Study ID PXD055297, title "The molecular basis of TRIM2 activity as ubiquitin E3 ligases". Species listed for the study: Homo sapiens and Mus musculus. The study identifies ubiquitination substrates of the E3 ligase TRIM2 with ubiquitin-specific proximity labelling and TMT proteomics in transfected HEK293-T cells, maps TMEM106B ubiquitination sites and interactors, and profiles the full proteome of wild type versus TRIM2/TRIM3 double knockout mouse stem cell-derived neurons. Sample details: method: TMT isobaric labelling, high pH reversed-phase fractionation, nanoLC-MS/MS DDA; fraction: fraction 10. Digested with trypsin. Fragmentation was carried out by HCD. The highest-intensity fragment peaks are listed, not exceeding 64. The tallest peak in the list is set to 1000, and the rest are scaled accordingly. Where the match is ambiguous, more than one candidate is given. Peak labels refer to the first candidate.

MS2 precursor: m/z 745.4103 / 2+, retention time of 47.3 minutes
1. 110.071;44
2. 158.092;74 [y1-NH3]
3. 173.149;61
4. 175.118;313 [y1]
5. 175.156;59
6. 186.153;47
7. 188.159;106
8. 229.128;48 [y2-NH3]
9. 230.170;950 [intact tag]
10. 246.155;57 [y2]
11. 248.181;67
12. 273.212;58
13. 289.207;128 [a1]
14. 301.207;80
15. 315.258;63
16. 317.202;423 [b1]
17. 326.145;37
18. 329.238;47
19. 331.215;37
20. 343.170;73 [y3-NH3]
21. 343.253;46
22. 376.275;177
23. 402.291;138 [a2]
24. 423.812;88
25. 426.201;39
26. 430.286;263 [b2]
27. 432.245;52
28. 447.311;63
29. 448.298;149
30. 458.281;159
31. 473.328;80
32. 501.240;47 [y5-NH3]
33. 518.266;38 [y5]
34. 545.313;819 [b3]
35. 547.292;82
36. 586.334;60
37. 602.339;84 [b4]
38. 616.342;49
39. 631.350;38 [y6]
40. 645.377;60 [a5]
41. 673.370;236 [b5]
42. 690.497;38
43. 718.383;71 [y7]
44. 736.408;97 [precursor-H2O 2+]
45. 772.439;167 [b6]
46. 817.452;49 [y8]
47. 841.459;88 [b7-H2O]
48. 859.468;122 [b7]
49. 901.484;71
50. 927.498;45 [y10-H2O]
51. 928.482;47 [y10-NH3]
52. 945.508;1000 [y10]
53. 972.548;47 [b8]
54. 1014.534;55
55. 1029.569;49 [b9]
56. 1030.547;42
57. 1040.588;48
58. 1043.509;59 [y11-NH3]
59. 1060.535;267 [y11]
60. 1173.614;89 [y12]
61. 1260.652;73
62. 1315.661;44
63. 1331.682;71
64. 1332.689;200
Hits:
* (tmt)-SLN(deam)GAVSLGTNAR, 99%
Intensity explained: 71%
Bond coverage: 11 of 12
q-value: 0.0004
Species: Mus musculus
Order taken from the database: T10-N11